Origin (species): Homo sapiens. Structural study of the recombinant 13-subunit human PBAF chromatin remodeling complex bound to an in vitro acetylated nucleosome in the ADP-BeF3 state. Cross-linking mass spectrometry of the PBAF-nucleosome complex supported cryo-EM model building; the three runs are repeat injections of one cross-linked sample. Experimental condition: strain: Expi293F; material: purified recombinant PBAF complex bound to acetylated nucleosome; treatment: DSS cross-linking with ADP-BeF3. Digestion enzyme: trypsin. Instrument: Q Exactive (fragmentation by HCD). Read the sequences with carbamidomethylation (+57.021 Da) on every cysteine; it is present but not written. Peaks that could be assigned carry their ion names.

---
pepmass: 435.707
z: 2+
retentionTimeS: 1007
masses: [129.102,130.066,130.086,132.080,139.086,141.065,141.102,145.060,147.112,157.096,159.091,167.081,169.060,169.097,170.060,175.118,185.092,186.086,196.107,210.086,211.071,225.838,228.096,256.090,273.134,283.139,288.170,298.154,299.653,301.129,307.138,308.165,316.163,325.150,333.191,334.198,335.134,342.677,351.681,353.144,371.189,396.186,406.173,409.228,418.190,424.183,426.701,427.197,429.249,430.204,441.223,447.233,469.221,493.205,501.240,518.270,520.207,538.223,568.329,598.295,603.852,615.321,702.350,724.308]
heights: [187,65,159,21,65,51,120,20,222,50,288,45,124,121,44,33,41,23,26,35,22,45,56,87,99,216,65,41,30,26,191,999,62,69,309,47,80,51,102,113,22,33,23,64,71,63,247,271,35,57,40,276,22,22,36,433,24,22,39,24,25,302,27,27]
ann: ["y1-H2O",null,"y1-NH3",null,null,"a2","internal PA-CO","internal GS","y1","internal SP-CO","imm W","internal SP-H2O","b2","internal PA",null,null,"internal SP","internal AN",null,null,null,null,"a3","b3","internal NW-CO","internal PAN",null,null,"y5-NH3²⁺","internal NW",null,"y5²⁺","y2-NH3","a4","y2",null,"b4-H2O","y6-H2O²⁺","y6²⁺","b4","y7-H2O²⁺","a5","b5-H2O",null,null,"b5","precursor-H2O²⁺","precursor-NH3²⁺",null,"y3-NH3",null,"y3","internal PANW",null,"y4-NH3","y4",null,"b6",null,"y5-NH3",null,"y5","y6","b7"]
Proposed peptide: [Glu->pyro-Glu]-EGSPANWK
P(correct): 75%
Measured neutral mass: 869.399 Da